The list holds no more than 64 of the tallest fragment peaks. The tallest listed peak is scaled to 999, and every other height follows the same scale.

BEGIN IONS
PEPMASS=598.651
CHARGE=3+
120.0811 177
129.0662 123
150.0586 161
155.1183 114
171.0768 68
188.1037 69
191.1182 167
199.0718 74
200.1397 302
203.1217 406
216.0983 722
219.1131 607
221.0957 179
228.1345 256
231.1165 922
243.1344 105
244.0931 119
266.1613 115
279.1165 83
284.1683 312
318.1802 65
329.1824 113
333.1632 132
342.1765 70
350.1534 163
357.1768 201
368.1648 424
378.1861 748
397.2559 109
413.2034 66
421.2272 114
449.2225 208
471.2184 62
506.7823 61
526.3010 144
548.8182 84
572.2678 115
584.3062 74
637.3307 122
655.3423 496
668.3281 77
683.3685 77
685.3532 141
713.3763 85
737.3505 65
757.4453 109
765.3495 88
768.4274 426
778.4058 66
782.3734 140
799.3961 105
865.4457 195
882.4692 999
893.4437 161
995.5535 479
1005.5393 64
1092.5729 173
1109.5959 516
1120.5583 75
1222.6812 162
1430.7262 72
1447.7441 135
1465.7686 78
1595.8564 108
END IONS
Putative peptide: TNIENLNINIEELHK
Estimated probability: 99%
PTMs: none | Calculated mass: 1792.9319 Da | Share of listed intensity explained: 51% | Cleavages seen: 10 of 14 | Source protein: Protein lava lamp-like (LOC113508037, A0A7E5X0V2) | Neutral mass: 1792.931 Da | Residues whose order the peaks leave open: T1-N2, E4-N5, L13-K15
Annotation:
m/z 188.10: a2
m/z 199.07: b2-NH3
m/z 200.14: internal-NI-CO
m/z 216.10: b2
m/z 228.13: internal-NI
m/z 243.13: internal-IE
m/z 244.09: internal-EN
m/z 266.16: y2-H2O
m/z 329.18: b3
m/z 342.18: internal-NLN
m/z 357.18: internal-NIE
m/z 397.26: y3
m/z 471.22: internal-NIEN
m/z 526.30: y4
m/z 572.27: b5
m/z 637.33: y5-H2O
m/z 655.34: y5
m/z 668.33: b6-NH3
m/z 685.35: b6
m/z 768.43: y6
m/z 782.37: b7-NH3
m/z 799.40: b7
m/z 865.45: y7-NH3
m/z 882.47: y7
m/z 995.55: y8
m/z 1092.57: y9-NH3
m/z 1109.60: y9
m/z 1222.68: y10
m/z 1447.74: y12-H2O
m/z 1465.77: y12

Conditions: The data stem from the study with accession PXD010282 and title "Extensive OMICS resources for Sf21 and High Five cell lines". Species in the dataset: Spodoptera frugiperda and Trichoplusia ni. Recorded for this sample: strain: High Five; material: cells; extract: tryptic peptides, high pH reversed-phase prefractionated; method: MaxQuant Andromeda peak list, HCD FTMS. Protein cleavage by trypsin. Peaks come from MaxQuant's processed lists, in which most multiply charged fragments are given as 1+.